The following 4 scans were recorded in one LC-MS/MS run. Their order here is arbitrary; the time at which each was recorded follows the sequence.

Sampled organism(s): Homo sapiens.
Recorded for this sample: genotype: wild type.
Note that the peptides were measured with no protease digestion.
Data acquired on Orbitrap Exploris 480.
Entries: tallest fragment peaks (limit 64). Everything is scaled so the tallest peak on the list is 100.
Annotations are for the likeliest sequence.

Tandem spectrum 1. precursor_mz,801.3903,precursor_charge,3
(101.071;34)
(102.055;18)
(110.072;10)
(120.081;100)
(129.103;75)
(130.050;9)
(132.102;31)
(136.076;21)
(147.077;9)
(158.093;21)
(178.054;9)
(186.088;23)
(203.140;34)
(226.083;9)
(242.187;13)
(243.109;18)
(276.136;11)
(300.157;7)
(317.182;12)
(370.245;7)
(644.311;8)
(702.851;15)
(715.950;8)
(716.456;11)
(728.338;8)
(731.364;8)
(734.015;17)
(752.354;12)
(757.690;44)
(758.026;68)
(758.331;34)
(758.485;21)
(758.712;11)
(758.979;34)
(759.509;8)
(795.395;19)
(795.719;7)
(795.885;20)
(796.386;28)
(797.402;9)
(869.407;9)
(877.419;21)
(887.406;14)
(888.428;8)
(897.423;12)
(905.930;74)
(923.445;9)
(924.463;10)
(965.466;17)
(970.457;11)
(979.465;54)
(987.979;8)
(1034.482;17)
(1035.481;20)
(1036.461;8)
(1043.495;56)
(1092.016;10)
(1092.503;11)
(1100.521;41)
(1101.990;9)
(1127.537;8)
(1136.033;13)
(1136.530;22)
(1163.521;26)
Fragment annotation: y(1) 132.102 | y(2) 203.140 | y(3) 317.182 | b(2) 242.187 | b(3) 370.245 | b(7) 887.406 | b(8) 1034.482 | b(9) 1163.521 | b(11)²⁺ 702.851 | b(12)²⁺ 731.364 | b(13)²⁺ 795.885 | b(14)²⁺ 877.419 | b(15)²⁺ 905.930 | b(16)²⁺ 979.465 | b(17)²⁺ 1043.495 | b(18)²⁺ 1100.521 | b(19)²⁺ 1136.033 | y(3)-NH3 300.157 | y(19)-NH3²⁺ 1136.530 | b(7)-H2O 869.407 | b(15)-NH3²⁺ 897.423 | b(16)-H2O²⁺ 970.457 | parent-H2O³⁺ 795.395 | parent-NH3³⁺ 795.719 | NA-CO internal 158.093 | NA internal 186.088 | QN internal 243.109 | QF internal 276.136 | imm(Q) 101.071 | imm(E) 102.055 | imm(F) 120.081 | imm(Y) 136.076 | b(13)²⁺ M+1 796.386 | b(8) M+1 1035.481
Sequences that fit:
1. IKQNC[+57.0215]DQFEKLGEYGFQNAL: 99%
Recorded at 70.3 min

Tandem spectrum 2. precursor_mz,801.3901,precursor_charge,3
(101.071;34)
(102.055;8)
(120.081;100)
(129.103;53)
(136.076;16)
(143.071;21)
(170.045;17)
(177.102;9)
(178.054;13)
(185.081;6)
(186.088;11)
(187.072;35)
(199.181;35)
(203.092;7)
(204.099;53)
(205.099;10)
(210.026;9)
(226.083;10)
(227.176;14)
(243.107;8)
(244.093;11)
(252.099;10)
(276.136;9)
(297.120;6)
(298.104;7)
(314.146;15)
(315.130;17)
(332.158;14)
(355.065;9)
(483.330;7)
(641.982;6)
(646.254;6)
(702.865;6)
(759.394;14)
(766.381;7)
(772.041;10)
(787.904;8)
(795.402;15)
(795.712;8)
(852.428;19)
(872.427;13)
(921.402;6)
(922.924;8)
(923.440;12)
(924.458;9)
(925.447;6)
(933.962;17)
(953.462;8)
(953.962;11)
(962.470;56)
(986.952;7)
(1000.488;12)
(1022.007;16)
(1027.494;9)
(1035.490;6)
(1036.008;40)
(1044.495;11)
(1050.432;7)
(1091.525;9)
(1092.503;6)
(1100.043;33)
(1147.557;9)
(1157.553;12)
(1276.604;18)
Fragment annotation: y(2) 204.099 | y(3) 332.158 | b(2) 227.176 | b(4) 483.330 | b(7) 872.427 | b(8) 1000.488 | b(9) 1147.557 | b(10) 1276.604 | b(12)²⁺ 759.394 | b(13)²⁺ 787.904 | b(14)²⁺ 852.428 | b(15)²⁺ 933.962 | b(16)²⁺ 962.470 | b(17)²⁺ 1036.008 | b(18)²⁺ 1100.043 | y(2)-H2O 186.088 | y(2)-NH3 187.072 | y(3)-H2O 314.146 | y(3)-NH3 315.130 | b(15)-NH3²⁺ 925.447 | b(16)-H2O²⁺ 953.462 | b(16)-NH3²⁺ 953.962 | b(17)-NH3²⁺ 1027.494 | b(18)-NH3²⁺ 1091.525 | a(2) 199.181 | parent-NH3³⁺ 795.712 | GF-CO internal 177.102 | GF internal 205.099 | QN internal 243.107 | DQ internal 244.093 | QF internal 276.136 | imm(Q) 101.071 | imm(E) 102.055 | imm(F) 120.081 | imm(Y) 136.076
Sequences that fit:
1. LIKQNC[+57.0215]DQFEKLGEYGFQNA: 99%
Recorded at 60.6 min

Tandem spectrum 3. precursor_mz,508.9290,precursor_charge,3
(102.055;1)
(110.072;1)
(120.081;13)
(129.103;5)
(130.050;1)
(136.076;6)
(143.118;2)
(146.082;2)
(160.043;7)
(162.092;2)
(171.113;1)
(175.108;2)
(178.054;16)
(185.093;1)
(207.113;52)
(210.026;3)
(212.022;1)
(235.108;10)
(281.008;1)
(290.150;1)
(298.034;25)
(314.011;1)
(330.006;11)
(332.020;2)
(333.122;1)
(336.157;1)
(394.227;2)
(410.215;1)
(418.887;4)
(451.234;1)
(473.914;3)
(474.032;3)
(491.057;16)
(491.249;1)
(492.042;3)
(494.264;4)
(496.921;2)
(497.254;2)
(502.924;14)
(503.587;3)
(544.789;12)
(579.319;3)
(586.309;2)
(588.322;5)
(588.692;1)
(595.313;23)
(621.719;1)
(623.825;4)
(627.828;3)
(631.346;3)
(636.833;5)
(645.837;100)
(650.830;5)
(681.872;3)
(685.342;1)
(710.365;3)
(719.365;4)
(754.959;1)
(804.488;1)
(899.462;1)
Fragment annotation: y(2) 290.150 | y(5) 631.346 | y(6)²⁺ 394.227 | y(8)²⁺ 494.264 | y(9)²⁺ 544.789 | y(10)²⁺ 595.313 | y(11)²⁺ 645.837 | y(12)²⁺ 719.365 | b(2) 235.108 | b(3) 336.157 | y(7)-NH3 899.462 | y(10)-H2O²⁺ 586.309 | y(11)-H2O²⁺ 636.833 | y(12)-H2O²⁺ 710.365 | a(2) 207.113 | parent-H2O³⁺ 502.924 | imm(E) 102.055 | imm(F) 120.081
Sequences that fit:
1. SFTTTAEREIVRD: 99%
Recorded at 39.8 min

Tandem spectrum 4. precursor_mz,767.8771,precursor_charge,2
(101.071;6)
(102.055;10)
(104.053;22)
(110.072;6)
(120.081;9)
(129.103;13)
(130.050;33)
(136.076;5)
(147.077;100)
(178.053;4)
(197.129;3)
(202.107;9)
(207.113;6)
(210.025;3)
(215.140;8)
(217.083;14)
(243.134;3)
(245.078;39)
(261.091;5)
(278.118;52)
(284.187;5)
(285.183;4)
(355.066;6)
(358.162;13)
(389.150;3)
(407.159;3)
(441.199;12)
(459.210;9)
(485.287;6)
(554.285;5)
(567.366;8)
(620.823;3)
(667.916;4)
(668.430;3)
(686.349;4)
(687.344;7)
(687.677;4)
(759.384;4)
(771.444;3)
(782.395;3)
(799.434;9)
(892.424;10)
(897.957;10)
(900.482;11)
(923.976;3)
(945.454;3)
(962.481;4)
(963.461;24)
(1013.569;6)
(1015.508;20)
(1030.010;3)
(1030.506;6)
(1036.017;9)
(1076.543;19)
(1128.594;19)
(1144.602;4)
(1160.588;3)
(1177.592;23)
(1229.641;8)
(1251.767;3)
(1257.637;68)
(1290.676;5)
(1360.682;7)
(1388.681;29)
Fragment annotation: y(1) 147.077 | y(2) 278.118 | y(3) 407.159 | y(7) 892.424 | y(8) 963.461 | y(9) 1076.543 | y(10) 1177.592 | y(11) 1290.676 | b(2) 245.078 | b(3) 358.162 | b(4) 459.210 | b(7) 799.434 | b(8) 900.482 | b(9) 1015.508 | b(10) 1128.594 | b(11) 1257.637 | b(12) 1388.681 | y(1)-NH3 130.050 | y(2)-NH3 261.091 | y(3)-H2O 389.150 | y(8)-H2O 945.454 | b(4)-H2O 441.199 | b(5)-H2O 554.285 | a(2) 217.083 | a(7) 771.444 | a(11) 1229.641 | a(12) 1360.682 | LT-H2O internal 197.129 | LT internal 215.140 | EL internal 243.134 | imm(Q) 101.071 | imm(E) 102.055 | imm(M) 104.053
Sequences that fit:
1. DELTLARTDLEMQ: 99%
Recorded at 62.9 min